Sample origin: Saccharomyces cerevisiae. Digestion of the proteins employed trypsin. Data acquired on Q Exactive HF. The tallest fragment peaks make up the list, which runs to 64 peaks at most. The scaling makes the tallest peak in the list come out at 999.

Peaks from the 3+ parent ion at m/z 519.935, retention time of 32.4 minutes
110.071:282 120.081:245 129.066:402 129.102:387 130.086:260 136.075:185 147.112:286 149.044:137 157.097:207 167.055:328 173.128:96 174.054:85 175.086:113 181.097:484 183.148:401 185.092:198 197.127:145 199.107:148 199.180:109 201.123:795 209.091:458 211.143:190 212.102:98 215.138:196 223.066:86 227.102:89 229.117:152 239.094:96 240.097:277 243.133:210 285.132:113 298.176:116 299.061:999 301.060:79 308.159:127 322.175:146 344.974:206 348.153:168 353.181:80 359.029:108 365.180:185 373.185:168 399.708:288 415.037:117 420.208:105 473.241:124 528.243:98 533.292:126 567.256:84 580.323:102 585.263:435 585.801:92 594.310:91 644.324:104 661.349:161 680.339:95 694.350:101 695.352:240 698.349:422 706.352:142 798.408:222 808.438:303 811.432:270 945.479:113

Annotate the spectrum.
110.071	Imm-H
120.081	Imm-F
129.102	y1-H2O
130.086	y1-NH3
147.112	y1
240.097	b2-H2O
322.175	y6-H2O++
353.181	b3-H2O
399.708	y7++
420.208	y4
473.241	y8++
533.292	y5
594.310	y10++
644.324	y6-NH3
661.349	y6
798.408	y7
945.479	y8

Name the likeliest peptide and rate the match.
EQIELFHQLSGEK (0.99)

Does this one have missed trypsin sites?
None.

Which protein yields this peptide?
Phospholipid:diacylglycerol acyltransferase (LRO1, P40345), residues 305 to 317.

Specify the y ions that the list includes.
y1, y4, y5, y6, y7, y8 and y10.

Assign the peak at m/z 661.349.
Peak at m/z 661.349, assigned y6: the last 6 residues (QLSGEK), charge 1+.